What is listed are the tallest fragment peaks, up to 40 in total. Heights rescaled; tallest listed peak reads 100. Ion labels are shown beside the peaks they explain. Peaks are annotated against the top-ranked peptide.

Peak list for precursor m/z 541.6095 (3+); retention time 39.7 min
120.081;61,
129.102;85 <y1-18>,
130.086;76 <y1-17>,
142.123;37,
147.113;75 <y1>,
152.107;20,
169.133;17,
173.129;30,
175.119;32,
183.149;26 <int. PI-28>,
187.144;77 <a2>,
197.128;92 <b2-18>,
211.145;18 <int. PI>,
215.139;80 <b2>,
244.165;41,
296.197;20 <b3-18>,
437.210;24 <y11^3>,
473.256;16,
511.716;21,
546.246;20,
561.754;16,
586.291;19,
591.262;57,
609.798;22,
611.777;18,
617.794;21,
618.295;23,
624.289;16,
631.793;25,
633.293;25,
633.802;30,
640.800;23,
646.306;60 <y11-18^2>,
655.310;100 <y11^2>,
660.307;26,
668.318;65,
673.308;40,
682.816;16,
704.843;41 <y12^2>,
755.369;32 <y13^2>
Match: LTVPILPNSEC[Carbamidomethyl]TLK and a calcium ion in place of two protons (+37.947 Da), position not fixed by the fragments
Reliability: 40%
Measured neutral mass: 1621.807 Da

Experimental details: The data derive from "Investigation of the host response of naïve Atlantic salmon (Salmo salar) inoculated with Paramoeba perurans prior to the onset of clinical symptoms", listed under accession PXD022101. The sample was prepared from Salmo salar. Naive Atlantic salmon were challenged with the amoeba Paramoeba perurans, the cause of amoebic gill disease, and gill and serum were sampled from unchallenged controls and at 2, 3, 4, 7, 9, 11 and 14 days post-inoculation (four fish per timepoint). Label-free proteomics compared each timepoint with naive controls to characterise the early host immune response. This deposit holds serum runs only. The sample: material: blood serum. Digestion was done with trypsin. Which instrument and fragmentation? Q Exactive and HCD.